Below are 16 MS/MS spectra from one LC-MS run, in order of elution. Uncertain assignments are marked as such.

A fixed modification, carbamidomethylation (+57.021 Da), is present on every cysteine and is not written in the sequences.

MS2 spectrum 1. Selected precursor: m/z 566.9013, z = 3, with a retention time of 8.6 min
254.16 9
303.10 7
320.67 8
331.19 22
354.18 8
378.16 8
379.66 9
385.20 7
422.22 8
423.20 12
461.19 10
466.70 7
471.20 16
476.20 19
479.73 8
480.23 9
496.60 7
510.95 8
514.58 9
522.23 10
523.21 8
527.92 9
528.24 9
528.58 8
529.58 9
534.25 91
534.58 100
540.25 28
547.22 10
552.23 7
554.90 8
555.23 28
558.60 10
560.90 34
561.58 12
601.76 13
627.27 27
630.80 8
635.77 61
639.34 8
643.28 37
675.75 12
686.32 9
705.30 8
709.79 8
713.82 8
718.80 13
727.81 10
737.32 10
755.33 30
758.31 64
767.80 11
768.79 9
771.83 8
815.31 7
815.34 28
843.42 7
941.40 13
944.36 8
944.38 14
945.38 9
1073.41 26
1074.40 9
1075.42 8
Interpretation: RPMEEDGEEKS[Phospho]PSK, probability 99%
Peak labels:
ion	m/z
y3	331.19
y6	755.33
y8	941.40
y8 2+	471.20
b2	254.16
b3	385.20
b5	643.28
b6	758.31
b6 2+	379.66
b7	815.34
b8	944.38
b9	1073.41
y6-H2O	737.32
y8-H3PO4	843.42
y8-H3PO4 2+	422.22
y9-H3PO4 2+	479.73
b11-H3PO4 2+	635.77
b11-H2O 2+	675.75
b13-H3PO4 2+	727.81
b13-H2O 2+	767.80
precursor-H3PO4 3+	534.25
precursor-H2O 3+	560.90
y9-H3PO4 2+ 13C	480.23
precursor-H3PO4 3+ 13C	534.58

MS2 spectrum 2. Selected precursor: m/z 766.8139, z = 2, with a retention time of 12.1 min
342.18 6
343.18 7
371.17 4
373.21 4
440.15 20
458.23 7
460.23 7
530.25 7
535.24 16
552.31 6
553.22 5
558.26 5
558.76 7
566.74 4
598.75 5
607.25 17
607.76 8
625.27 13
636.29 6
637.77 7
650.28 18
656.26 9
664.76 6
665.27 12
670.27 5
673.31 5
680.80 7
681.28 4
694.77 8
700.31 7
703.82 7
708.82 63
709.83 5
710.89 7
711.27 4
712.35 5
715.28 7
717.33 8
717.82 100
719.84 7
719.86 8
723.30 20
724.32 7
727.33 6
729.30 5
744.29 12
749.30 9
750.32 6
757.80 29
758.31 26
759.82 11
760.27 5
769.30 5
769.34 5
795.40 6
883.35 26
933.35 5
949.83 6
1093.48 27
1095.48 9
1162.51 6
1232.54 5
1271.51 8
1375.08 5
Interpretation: GKSS[Phospho]PICSTTGDDK, probability 95%; alternatively GKS[Phospho]SPICSTTGDDK, probability 5%
The peaks do not settle the modification site.
Peak labels under the best match:
ion	m/z
y5	535.24
y6	636.29
y7	723.30
y8	883.35
y10	1093.48
b4	440.15
b6	650.28
b12	1271.51
y11-H3PO4	1162.51
y12-H3PO4 2+	625.27
y13-H2O 2+	729.30
b4-H3PO4	342.18
b6-H3PO4	552.31
b7-H3PO4	712.35
precursor-H3PO4 2+	717.82
precursor-NH3 2+	758.31

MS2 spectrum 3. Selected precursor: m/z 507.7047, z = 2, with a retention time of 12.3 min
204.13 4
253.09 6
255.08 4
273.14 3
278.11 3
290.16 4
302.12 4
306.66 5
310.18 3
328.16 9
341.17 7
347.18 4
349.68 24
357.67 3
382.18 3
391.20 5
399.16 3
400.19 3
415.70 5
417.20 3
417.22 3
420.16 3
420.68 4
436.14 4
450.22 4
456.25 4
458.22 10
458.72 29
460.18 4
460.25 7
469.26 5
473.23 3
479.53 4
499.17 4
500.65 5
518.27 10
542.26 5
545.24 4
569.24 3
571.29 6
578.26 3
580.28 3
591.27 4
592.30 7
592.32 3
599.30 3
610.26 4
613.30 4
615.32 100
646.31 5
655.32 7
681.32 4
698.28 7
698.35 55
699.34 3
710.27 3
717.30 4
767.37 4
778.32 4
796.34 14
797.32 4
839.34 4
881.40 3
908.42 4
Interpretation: SMT[Phospho]PTQNR, probability 99%
Peak labels:
ion	m/z
y3	417.22
y4	518.27
y5	615.32
y6	796.34
y3-NH3	400.19
y6-H3PO4	698.35
y6-H2O	778.32
y6-H3PO4 2+	349.68
b3-H3PO4	302.12
b4-H3PO4	399.16
precursor-H3PO4 2+	458.72

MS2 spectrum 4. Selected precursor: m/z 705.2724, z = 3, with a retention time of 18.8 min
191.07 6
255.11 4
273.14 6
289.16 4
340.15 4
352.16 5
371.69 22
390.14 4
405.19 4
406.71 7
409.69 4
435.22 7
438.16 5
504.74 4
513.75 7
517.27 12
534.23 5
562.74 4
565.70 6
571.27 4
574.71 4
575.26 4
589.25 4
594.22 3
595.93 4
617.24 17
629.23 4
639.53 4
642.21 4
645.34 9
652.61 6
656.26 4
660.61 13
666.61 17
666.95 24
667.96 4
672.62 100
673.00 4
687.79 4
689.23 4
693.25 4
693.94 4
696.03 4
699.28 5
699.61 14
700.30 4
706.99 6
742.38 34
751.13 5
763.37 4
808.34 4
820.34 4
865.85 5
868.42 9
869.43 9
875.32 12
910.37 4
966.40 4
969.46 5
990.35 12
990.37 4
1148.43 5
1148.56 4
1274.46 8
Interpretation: ET[Phospho]RAS[Phospho]ERAEM[Oxidation]MELNDR, probability 35%; alternatively ET[Phospho]RAS[Phospho]ERAEMM[Oxidation]ELNDR, probability 25%
The peaks do not settle the modification site.
Peak labels under the best match:
ion	m/z
y4	517.27
y9 2+	562.74
b7	990.35
precursor-H3PO4 3+	672.62
precursor-H2O 3+	699.28
precursor-NH3 3+	699.61

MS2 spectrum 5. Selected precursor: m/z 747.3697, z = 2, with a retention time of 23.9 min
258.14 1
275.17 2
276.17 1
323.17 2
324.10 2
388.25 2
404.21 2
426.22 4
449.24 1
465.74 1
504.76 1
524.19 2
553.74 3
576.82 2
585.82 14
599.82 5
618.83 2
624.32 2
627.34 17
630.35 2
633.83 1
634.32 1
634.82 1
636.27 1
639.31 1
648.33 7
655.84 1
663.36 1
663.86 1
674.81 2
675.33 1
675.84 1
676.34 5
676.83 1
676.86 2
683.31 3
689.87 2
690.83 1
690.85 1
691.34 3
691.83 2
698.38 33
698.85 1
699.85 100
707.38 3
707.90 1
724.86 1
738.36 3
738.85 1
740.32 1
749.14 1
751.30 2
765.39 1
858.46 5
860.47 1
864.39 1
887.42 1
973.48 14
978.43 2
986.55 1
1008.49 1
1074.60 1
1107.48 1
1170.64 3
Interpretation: AAT[Phospho]PSKDINQLQK, probability 99%
Peak labels:
ion	m/z
y2	275.17
y3	388.25
y5	630.35
y7	858.46
y8	986.55
y10	1170.64
y10 2+	585.82
y11 2+	676.34
b3	324.10
b6	636.27
b7	751.30
b8	864.39
b9	978.43
b10 2+	553.74
y2-NH3	258.14
y10-H2O 2+	576.82
y11-H3PO4 2+	627.34
b4-H3PO4	323.17
b10-H3PO4	1008.49
b10-H3PO4 2+	504.76
precursor-H3PO4 2+	698.38
precursor-H2O 2+	738.36
precursor-NH3 2+	738.85

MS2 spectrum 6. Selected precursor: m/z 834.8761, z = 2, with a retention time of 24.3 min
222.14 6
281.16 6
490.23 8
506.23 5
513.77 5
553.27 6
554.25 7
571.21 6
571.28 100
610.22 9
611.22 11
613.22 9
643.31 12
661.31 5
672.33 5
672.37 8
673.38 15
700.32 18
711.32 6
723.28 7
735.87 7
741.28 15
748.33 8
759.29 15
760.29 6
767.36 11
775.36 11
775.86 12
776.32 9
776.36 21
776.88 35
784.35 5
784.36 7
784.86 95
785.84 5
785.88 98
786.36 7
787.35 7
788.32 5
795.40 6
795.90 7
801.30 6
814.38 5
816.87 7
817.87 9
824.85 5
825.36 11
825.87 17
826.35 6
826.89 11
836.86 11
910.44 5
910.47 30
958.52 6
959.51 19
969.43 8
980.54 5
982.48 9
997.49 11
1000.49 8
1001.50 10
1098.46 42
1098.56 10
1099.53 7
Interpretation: KTSSS[Phospho]TSPLEPPSDR, probability 30%; alternatively KTS[Phospho]SSTSPLEPPSDR, probability 25%; alternatively KT[Phospho]SSSTSPLEPPSDR, probability 20%; alternatively KTSS[Phospho]STSPLEPPSDR, probability 15%
The peaks do not settle the modification site.
Peak labels under the best match:
ion	m/z
y5	571.28
y6	700.32
y8	910.47
y9	997.49
y10	1098.56
b5	571.21
b7	759.29
b9	969.43
b10	1098.46
y5-H2O	553.27
y5-NH3	554.25
y7-H2O	795.40
b7-H3PO4	661.31
b7-H2O	741.28
b10-H3PO4	1000.49
precursor-H3PO4 2+	785.88
precursor-H2O 2+	825.87
precursor-NH3 2+	826.35
b10-H3PO4 13C	1001.50

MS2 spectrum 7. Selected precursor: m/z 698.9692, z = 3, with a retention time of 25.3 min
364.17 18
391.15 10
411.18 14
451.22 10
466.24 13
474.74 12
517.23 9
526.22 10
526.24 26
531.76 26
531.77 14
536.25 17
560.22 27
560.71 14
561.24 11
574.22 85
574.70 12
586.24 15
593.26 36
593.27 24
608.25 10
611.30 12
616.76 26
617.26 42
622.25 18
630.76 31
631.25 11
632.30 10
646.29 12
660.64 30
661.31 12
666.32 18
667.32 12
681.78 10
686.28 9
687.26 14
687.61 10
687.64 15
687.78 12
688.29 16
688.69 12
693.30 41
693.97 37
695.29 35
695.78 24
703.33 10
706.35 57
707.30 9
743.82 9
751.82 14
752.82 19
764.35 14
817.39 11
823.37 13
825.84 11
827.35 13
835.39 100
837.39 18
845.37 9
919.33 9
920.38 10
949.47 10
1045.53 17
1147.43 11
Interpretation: TGVHHYS[Phospho]GNNIELGTACGK, probability 40%; alternatively TGVHHY[Phospho]SGNNIELGTACGK, probability 40%; alternatively T[Phospho]GVHHYSGNNIELGTACGK, probability 20%
The peaks do not settle the modification site.
Peak labels under the best match:
ion	m/z
y3	364.17
y5	536.25
y6	593.27
y7	706.35
y8	835.39
y9 2+	474.74
y10 2+	531.77
b8	919.33
b10	1147.43
b10 2+	574.22
b11 2+	630.76
b12 2+	695.29
b13 2+	751.82
y8-H2O	817.39
b7-H3PO4	764.35
b8-H3PO4 2+	411.18
b11-NH3 2+	622.25
b12-H3PO4 2+	646.29
b12-H2O 2+	686.28
precursor-H3PO4 3+	666.32
precursor-NH3 3+	693.30

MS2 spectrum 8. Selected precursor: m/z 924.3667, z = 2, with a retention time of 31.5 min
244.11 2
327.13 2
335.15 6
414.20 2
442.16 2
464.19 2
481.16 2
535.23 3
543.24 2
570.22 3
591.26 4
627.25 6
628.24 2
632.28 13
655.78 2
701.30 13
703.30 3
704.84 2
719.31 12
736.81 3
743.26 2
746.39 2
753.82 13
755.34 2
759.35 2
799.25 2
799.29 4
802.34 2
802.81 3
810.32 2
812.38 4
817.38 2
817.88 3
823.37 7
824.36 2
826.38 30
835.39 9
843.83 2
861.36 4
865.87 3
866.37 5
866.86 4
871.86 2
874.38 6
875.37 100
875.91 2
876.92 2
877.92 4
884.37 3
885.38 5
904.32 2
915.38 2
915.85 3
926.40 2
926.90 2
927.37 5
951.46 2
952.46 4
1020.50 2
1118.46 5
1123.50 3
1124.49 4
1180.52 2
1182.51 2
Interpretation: GWS[Phospho]QEGPVKS[Phospho]PAECR, probability 99%
Peak labels:
ion	m/z
y2	335.15
y3	464.19
y4	535.23
y5	632.28
y6	799.29
y7	927.37
y9	1123.50
y10	1180.52
y12 2+	719.31
y13 2+	802.81
b2	244.11
y6-H3PO4	701.30
y13-H3PO4 2+	753.82
b5-H3PO4	570.22
b6-H3PO4	627.25
b8-H3PO4	823.37
b8-NH3	904.32
b9-H3PO4	951.46
b10-H3PO4	1118.46
precursor-H3PO4 2+	875.37
precursor-NH3 2+	915.85
y9 13C	1124.49

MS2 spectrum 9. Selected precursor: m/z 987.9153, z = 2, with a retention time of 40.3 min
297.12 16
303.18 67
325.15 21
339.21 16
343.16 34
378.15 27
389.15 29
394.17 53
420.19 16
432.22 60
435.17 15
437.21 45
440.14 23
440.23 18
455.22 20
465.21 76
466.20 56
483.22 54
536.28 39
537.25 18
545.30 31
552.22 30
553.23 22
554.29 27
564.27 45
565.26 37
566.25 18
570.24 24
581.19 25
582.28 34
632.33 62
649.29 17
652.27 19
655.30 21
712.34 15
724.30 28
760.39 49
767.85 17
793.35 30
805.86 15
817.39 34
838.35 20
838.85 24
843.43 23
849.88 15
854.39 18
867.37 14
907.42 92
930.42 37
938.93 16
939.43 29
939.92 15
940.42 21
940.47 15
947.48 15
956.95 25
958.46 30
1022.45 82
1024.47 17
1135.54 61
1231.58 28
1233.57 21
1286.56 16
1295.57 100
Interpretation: ENVS[Phospho]AVCLDM[Oxidation]QSLEQR, probability 99%
Peak labels:
ion	m/z
y2	303.18
y3	432.22
y4	545.30
y5	632.33
y6	760.39
y7	907.42
y8	1022.45
y9	1135.54
y10	1295.57
b3	343.16
b5	581.19
y7-CH4SO	843.43
y13-H3PO4 2+	767.85
y14-H3PO4 2+	817.39
b3-H2O	325.15
b5-H3PO4	483.22
b6-H3PO4	582.28
precursor-H3PO4 2+	938.93
precursor-H3PO4 2+ 13C	939.43

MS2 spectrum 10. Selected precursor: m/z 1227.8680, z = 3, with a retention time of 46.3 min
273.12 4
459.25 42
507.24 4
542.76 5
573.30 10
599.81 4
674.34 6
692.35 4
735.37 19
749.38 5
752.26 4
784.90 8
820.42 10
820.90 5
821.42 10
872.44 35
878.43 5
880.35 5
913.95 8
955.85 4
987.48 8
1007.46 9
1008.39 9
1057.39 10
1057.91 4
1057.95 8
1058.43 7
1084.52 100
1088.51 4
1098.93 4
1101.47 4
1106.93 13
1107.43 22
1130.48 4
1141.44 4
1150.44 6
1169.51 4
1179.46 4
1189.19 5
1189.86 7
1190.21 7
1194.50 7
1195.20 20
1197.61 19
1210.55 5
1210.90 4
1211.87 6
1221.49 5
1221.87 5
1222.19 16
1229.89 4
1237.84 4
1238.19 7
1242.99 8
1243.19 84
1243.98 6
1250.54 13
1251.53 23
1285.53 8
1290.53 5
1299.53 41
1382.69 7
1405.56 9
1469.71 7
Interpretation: YTLENKEEGS[Phospho]LS[Phospho]DTEADAVSGQLPDPTTNPSAGK, probability 50%; alternatively YTLENKEEGS[Phospho]LSDT[Phospho]EADAVSGQLPDPTTNPSAGK, probability 25%; alternatively YTLENKEEGSLS[Phospho]DT[Phospho]EADAVSGQLPDPTTNPSAGK, probability 15%
The peaks do not settle the modification site.
Peak labels under the best match:
ion	m/z
y5	459.25
y6	573.30
y7	674.34
y9	872.44
y10	987.48
y11	1084.52
y11 2+	542.76
y12	1197.61
y14	1382.69
y15	1469.71
y15 2+	735.37
y16 2+	784.90
y17 2+	820.42
y23 2+	1169.51
b4	507.24
b6	749.38
b7	878.43
b8	1007.46
b18 2+	1057.39
b19 2+	1106.93
b20 2+	1150.44
b22 2+	1242.99
b23 2+	1299.53
b25 2+	1405.56
b16-NH3 2+	955.85
b18-H3PO4 2+	1008.39
b19-H3PO4 2+	1057.95
b20-H3PO4 2+	1101.47
b20-H2O 2+	1141.44
b23-H3PO4 2+	1250.54
b23-H2O 2+	1290.53
precursor-H3PO4 3+	1195.20
precursor-H2O 3+	1221.87
precursor-NH3 3+	1222.19
SGQ internal	273.12
b19 2+ 13C	1107.43

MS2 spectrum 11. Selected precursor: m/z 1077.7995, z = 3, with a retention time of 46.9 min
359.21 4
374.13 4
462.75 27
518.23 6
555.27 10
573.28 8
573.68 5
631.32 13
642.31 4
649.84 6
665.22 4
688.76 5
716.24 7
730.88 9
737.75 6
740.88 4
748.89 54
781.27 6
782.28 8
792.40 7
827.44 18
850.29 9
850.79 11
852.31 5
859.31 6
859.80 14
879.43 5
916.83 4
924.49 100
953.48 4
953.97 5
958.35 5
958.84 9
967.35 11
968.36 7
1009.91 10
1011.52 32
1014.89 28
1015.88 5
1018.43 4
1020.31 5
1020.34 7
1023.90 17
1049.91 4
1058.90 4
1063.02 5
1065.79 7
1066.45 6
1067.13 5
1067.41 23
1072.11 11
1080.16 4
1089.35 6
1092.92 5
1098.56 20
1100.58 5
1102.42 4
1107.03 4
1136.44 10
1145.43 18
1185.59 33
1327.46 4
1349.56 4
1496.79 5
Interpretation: RSS[Phospho]MSSCGSSGYFSSSPTLSSSPPVLCNPK, probability 25%; alternatively RS[Phospho]SMSSCGSSGYFSSSPTLSSSPPVLCNPK, probability 25%; alternatively RSSMS[Phospho]SCGSSGYFSSSPTLSSSPPVLCNPK, probability 20%; alternatively RSSMSS[Phospho]CGSSGYFSSSPTLSSSPPVLCNPK, probability 20%
The peaks do not settle the modification site.
Peak labels under the best match:
ion	m/z
y4	518.23
y5	631.32
y7	827.44
y8	924.49
y8 2+	462.75
y9	1011.52
y10	1098.56
y11	1185.59
y12 2+	649.84
y14	1496.79
y14 2+	748.89
y15 2+	792.40
y17 2+	879.43
y20 2+	1063.02
b6	716.24
b9	1020.34
b12	1327.46
b13 2+	737.75
b14 2+	781.27
b17 2+	916.83
b18 2+	967.35
b19 2+	1023.90
b20 2+	1067.41
b10-H2O	1089.35
b11-H2O 2+	573.68
b13-H3PO4 2+	688.76
b16-H2O 2+	859.31
b16-NH3 2+	859.80
b18-H2O 2+	958.35
b18-NH3 2+	958.84
b19-H2O 2+	1014.89
b20-H3PO4 2+	1018.43
b20-NH3 2+	1058.90
b21-NH3 2+	1102.42
b22-H2O 2+	1145.43
precursor-NH3 3+	1072.11
PTLSSS internal	573.28

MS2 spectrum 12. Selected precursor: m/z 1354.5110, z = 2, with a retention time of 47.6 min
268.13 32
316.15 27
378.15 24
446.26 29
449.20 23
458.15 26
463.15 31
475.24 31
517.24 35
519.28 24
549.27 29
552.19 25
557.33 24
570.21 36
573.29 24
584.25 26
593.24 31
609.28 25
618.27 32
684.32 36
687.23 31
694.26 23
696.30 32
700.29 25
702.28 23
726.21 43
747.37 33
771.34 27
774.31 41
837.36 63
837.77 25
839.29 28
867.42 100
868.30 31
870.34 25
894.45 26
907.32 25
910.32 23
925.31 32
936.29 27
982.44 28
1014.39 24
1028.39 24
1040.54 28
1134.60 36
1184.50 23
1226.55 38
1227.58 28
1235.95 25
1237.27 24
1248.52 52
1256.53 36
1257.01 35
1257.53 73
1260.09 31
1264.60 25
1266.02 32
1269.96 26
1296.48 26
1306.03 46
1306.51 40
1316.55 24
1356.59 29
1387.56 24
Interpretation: DSLEKES[Phospho]S[Phospho]DDDTPFDGSNYLADK, probability 45%; alternatively DSLEKES[Phospho]SDDDT[Phospho]PFDGSNYLADK, probability 25%; alternatively DSLEKESS[Phospho]DDDT[Phospho]PFDGSNYLADK, probability 15%
The peaks do not settle the modification site.
Peak labels under the best match:
ion	m/z
y4	446.26
y8	867.42
y9	982.44
y11	1226.55
b3	316.15
b5	573.29
b6-H2O	684.32
b7-H3PO4	771.34

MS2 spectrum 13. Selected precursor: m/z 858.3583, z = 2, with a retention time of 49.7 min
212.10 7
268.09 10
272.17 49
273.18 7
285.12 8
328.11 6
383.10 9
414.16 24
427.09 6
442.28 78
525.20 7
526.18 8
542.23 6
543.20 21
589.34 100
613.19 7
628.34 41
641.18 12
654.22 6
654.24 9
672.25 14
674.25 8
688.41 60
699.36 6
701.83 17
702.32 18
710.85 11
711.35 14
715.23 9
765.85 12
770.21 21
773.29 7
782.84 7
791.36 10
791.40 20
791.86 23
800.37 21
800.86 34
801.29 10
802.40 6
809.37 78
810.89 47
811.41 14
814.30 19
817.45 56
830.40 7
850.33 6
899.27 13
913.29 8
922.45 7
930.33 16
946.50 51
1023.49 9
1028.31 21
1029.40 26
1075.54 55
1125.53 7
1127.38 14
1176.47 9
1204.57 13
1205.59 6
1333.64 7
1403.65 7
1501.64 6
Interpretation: SQS[Phospho]EEEEEVFGIPR, probability 50%; alternatively S[Phospho]QSEEEEEVFGIPR, probability 45%
The peaks do not settle the modification site.
Peak labels under the best match:
ion	m/z
y2	272.17
y4	442.28
y5	589.34
y6	688.41
y7	817.45
y8	946.50
y9	1075.54
y10	1204.57
y11	1333.64
b3	383.10
b5	641.18
b6	770.21
b7	899.27
b8	1028.31
b9	1127.38
y12-H3PO4 2+	701.83
y13-H3PO4 2+	765.85
b3-H3PO4	285.12
b4-H3PO4	414.16
b5-H3PO4	543.20
b6-H3PO4	672.25
b7-H3PO4	801.29
b8-H3PO4	930.33
b9-H3PO4	1029.40
b10-H3PO4	1176.47
a5	613.19
precursor-H3PO4 2+	809.37

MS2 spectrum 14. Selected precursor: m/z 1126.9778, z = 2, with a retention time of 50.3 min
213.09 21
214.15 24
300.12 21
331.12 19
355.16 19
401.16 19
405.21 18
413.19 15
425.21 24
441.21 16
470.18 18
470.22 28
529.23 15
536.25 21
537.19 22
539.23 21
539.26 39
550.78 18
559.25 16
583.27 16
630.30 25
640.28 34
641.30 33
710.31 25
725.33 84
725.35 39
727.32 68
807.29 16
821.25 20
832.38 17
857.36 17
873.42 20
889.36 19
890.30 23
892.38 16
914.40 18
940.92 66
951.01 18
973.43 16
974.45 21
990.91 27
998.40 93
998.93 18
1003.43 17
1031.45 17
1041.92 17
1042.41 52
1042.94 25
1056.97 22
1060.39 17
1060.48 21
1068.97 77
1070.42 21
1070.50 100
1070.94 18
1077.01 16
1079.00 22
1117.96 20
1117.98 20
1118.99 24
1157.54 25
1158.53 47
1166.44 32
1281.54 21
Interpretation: LGSPDSTS[Phospho]PSSSPTFWNYSR, probability 60%; alternatively LGSPDS[Phospho]TSPSSSPTFWNYSR, probability 20%; alternatively LGSPDST[Phospho]SPSSSPTFWNYSR, probability 15%
The peaks do not settle the modification site.
Peak labels under the best match:
ion	m/z
y3	425.21
y4	539.26
y5	725.33
y7	973.43
y8	1070.50
y9	1157.54
y15 2+	892.38
y17 2+	998.40
y18 2+	1041.92
y19 2+	1070.42
b5	470.22
b6-H2O	539.23
b7-H2O	640.28
b8-H3PO4	727.32
b8-H2O	807.29
precursor-H2O 2+	1117.98
PDST internal	401.16

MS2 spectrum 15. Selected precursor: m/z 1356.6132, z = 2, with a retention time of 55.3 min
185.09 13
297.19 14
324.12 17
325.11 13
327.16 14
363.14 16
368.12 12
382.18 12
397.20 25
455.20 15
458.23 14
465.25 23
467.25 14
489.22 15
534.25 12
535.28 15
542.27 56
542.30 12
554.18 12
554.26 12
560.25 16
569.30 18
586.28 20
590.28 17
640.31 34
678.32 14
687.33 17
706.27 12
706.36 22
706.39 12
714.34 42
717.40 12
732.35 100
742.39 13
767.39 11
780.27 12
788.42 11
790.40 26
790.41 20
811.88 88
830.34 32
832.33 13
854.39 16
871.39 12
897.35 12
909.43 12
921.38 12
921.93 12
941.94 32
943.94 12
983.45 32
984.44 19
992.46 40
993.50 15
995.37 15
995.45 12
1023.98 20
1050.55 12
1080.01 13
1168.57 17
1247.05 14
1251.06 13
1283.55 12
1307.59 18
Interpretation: S[Phospho]LSEGLYPYPPEMGKPATGDFGYR, probability 85%; alternatively SLS[Phospho]EGLYPYPPEMGKPATGDFGYR, probability 5%
The peaks do not settle the modification site.
Peak labels under the best match:
ion	m/z
y4	542.27
y9	983.45
y11	1168.57
y15 2+	811.88
y17 2+	941.94
y19 2+	1080.01
b3	368.12
b5	554.18
b7	830.34
b6-H3PO4	569.30
b7-H3PO4	732.35
b9-H3PO4	992.46
precursor-H3PO4 2+	1307.59
KPA internal	297.19
PPEM internal	455.20
PPEMGK internal	640.31

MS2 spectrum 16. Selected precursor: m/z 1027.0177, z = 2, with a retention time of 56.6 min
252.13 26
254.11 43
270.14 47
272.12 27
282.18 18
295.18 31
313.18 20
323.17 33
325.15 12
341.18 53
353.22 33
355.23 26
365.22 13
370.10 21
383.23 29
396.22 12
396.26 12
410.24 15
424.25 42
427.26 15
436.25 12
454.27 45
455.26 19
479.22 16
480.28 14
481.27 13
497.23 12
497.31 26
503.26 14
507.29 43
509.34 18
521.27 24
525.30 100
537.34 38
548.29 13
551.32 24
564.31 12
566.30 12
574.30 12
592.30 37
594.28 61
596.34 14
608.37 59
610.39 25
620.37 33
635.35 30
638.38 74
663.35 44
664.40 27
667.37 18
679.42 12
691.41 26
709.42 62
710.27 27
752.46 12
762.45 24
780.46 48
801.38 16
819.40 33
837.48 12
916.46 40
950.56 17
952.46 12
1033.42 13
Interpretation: TPALAALAALGAPGPAPTAAS[Phospho]SP, probability 60%; alternatively TPALAALAALGAPGPAPTAASS[Phospho]P, probability 30%
The peaks do not settle the modification site.
Peak labels under the best match:
ion	m/z
y3	370.10
y7	710.27
b3	270.14
b4	383.23
b5	454.27
b6	525.30
b7	638.38
b8	709.42
b9	780.46
b11	950.56
y3-H3PO4	272.12
b3-H2O	252.13
b4-H2O	365.22
b5-H2O	436.25
b6-H2O	507.29
b7-H2O	620.37
b8-H2O	691.41
b9-H2O	762.45
a4	355.23
a7	610.39
a9	752.46
PAL internal	282.18
APGP internal	323.17
APTA internal	341.18
PALA internal	353.22
PALAA internal	424.25
PGPAPT internal	521.27
PALAAL internal	537.34

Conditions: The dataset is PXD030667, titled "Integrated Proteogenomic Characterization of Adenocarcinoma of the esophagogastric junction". The sample material stems from Homo sapiens. Tissue ground in liquid nitrogen, Triton X-100 lysis, TCA precipitation, trypsin digestion; IMAC phosphopeptide enrichment for phosphoproteome; nanoElute nanoLC on 25 cm C18 column, timsTOF Pro in PASEF mode. For digestion, trypsin was used.